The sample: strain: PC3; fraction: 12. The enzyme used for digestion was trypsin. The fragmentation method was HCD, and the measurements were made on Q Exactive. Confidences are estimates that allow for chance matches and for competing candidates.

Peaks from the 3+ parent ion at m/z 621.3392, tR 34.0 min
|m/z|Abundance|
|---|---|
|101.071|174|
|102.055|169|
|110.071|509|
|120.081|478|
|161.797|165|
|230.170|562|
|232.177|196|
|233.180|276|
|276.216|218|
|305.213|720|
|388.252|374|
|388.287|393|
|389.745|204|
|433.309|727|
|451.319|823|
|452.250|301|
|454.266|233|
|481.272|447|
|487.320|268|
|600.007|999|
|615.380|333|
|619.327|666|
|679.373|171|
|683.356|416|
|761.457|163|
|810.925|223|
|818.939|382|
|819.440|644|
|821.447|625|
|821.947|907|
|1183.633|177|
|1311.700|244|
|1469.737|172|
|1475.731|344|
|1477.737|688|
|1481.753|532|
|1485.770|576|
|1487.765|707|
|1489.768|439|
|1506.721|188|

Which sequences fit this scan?
[+304.2071]-M[+15.9949]VQFEENGRK[+304.2071]
Confidence: firm, 99%
Alternative assignments: none in contention

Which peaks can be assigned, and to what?
immonium Q 101.071, immonium E 102.055, immonium F 120.081, tag ion 305.213, y4++ 389.745, y1-H2O 433.309, y1 451.319, b1 452.250, y5++ 454.266, b2-CH4SO 487.320, precursor-CH4SO+++ 600.007, b3-CH4SO 615.380, b3 679.373, y4-NH3 761.457, y7 1183.633, y8 1311.700

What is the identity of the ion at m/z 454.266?
Identity of m/z 454.266: y5++ - the last 5 residues (ENGRK), charge 2+.

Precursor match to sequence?
-3.0 ppm, based on a calculated m/z of 621.3410.

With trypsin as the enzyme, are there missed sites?
1, after R9.

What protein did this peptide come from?
T-complex protein 1 subunit gamma (CCT3, P49368), residues 182 to 191.